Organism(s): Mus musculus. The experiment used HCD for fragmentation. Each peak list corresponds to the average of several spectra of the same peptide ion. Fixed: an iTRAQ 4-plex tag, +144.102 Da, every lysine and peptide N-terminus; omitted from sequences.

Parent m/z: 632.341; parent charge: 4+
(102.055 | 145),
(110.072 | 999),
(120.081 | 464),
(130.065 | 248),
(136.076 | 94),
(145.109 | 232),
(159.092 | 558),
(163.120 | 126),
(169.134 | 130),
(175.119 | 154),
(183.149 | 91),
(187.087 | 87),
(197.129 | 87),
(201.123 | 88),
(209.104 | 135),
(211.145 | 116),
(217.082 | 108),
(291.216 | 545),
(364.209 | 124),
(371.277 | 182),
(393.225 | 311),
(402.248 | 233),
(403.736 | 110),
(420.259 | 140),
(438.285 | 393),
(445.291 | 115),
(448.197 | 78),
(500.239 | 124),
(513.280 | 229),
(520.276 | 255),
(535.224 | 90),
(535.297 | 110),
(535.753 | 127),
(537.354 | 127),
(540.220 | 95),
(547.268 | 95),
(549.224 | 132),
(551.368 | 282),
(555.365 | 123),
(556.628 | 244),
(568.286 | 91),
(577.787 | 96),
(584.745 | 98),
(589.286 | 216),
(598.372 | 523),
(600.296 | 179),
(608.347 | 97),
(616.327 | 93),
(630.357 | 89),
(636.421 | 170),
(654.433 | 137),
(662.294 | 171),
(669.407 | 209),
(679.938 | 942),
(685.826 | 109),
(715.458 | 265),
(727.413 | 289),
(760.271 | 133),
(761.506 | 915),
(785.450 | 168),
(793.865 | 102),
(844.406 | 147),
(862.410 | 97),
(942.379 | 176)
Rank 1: SM(ox)S(ph)VDLSHAPLKDPLLFK
Reliability: 60%
Competing matches: S(ph)M(ox)SVDLSHAPLKDPLLFK, probability 40%
The doubt is over which residue is modified.
Protein: Bridge-like lipid transfer protein family member 3B (Bltp3b, A2RSJ4)
Assignments under the best match: 291.22 = y1 | 438.29 = y2 | 551.37 = y3 | 761.51 = y5 | 679.94 = y9++ | 715.46 = y10++ | 760.27 = b5 | 549.22 = b8++ | 584.75 = b9++ | 589.29 = b13+++ | 448.20 = b3-H3PO4 | 547.27 = b4-H3PO4 | 662.29 = b5-H3PO4 | 862.41 = b7-H3PO4 | 942.38 = b7-H2O | 500.24 = b8-H3PO4++ | 540.22 = b8-H2O++ | 535.75 = b9-H3PO4++ | 183.15 = int. PL-CO | 201.12 = int. LS | 209.10 = int. HA | 211.15 = int. PL | 598.37 = int. PLKD | 110.07 = immonium H | 120.08 = immonium F | 145.11 = whole tag